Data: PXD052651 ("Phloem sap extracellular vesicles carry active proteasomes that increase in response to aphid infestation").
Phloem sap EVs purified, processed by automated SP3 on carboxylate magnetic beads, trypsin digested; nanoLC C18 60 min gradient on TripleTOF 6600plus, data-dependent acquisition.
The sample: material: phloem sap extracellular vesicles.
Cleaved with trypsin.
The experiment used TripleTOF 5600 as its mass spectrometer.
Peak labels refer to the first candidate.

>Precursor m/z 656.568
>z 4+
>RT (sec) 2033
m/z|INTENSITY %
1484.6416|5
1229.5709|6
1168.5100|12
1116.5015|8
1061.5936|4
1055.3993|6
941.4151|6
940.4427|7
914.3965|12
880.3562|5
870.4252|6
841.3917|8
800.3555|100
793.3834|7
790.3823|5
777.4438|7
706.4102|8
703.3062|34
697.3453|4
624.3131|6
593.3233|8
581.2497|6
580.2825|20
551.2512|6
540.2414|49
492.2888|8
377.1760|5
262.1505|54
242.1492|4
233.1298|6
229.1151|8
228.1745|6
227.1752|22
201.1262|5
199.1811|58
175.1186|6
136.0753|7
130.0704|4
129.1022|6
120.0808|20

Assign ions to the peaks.
- 175.12: y1 +R
- 262.15: y2 +S
- 377.18: y3 +D
- 540.24: y4 +Y
- 703.31: y5 +Y
- 800.36: y6 +P
- 914.40: y7 +N
- 1116.50: y9 +TT
- 1229.57: y10 +L
- 227.18: b2 +II
- 624.31: b11(2+)
- 199.18: a2
- 120.08: immonium F
- 136.08: immonium Y

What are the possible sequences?
IIIDSNNNPEHFLTTNPYYDSR (prob. 99%)

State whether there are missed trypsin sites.
No.

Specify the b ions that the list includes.
b2 and b11.

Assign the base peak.
m/z 800.3555 corresponds to y6, i.e. the last 6 residues (PYYDSR), charge 1+.